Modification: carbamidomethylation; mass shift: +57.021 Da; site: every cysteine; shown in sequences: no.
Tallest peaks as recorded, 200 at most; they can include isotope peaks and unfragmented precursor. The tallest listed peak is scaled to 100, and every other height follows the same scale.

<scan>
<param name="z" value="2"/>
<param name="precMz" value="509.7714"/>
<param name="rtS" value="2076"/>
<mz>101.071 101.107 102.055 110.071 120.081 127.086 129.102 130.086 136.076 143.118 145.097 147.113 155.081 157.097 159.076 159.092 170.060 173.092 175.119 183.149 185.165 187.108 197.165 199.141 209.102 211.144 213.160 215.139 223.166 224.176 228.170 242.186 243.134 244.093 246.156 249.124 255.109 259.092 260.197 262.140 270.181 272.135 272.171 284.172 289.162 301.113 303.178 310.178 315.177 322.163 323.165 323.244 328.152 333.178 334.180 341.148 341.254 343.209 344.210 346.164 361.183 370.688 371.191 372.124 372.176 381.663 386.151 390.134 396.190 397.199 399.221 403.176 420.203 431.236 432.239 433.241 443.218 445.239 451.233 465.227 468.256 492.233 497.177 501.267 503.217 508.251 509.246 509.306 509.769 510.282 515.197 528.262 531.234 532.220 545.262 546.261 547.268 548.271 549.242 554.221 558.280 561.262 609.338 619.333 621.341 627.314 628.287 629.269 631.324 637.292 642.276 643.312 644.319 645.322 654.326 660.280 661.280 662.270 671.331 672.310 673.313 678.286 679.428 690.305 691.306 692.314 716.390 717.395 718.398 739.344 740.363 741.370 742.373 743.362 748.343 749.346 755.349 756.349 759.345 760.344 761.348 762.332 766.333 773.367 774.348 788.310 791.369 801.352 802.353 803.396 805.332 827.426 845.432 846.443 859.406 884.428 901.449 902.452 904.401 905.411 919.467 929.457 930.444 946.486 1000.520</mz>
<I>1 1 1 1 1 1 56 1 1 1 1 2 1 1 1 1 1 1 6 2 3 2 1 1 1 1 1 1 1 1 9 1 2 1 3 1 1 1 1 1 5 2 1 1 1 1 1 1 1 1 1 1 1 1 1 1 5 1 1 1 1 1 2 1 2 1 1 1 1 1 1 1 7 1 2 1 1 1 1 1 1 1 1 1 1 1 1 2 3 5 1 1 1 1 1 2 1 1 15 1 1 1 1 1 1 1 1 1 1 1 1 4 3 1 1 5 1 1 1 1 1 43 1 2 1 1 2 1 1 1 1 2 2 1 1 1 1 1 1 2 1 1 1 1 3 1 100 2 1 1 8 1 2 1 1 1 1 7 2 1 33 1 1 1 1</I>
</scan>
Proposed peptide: VKIEEMNR
Chance of being right: 99%
Lower-ranked matches: none
PTMs: none; Mass error: +0.5 ppm; Bond coverage: 7 of 7; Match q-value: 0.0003; Measured neutral mass: 1017.528 Da; Order taken from the database: none
Annotation: 175.12 is y1, 289.16 is y2, 420.20 is y3, 549.24 is y4, 678.29 is y5, 791.37 is y6, 396.19 is y6++, 919.47 is y7, 228.17 is b2, 341.25 is b3, 272.14 is y2-NH3, 403.18 is y3-NH3, 531.23 is y4-H2O, 532.22 is y4-NH3, 660.28 is y5-H2O, 773.37 is y6-H2O, 774.35 is y6-NH3, 901.45 is y7-H2O, 451.23 is y7-H2O++, 211.14 is b2-NH3, 323.24 is b3-H2O, 509.77 is parent++, 215.14 is int(IE-CO), 242.19 is int(KI), 243.13 is int(IE), 259.09 is int(EE), 372.12 is int(EEM-H2O), 372.18 is int(IEE), 390.13 is int(EEM), 503.22 is int(IEEM), 101.11 is imm K, 102.06 is imm E, 661.28 is y5-H2O isotope

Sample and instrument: Sample conditions: organism: Cuerna striata; material: spermatostyles (pooled from several males); extract: SDS-PAGE gel slice, in-gel tryptic digest; fraction: gel slice 4. The proteins were cleaved with trypsin. Instrument = Orbitrap Fusion Lumos.